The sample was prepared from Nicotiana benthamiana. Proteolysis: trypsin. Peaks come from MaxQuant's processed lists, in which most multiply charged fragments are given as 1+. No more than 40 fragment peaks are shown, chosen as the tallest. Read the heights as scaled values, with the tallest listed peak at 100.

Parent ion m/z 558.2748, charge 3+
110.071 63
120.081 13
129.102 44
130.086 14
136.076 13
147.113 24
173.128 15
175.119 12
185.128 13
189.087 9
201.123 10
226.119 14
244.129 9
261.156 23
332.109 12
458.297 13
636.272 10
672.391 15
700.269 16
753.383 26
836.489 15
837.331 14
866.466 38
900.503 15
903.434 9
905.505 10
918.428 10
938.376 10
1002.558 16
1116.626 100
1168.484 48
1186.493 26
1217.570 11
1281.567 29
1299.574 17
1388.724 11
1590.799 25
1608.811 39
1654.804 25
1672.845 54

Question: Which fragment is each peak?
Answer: [(147.113, "y1"), (261.156, "y2"), (836.489, "y7"), (1388.724, "y13"), (700.269, "b7"), (837.331, "b8"), (938.376, "b9"), (1186.493, "b11"), (1299.574, "b12"), (129.102, "y1-H2O"), (130.086, "y1-NH3"), (244.129, "y2-NH3"), (636.272, "b7-CH4SO"), (1168.484, "b11-H2O"), (1281.567, "b12-H2O"), (110.071, "Imm-H"), (120.081, "Imm-F")]

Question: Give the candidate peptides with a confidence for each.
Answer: HM[+15.9949]DGSGVHTFTLINK
Conf.: 99%

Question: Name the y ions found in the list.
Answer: y1, y2, y7 and y13.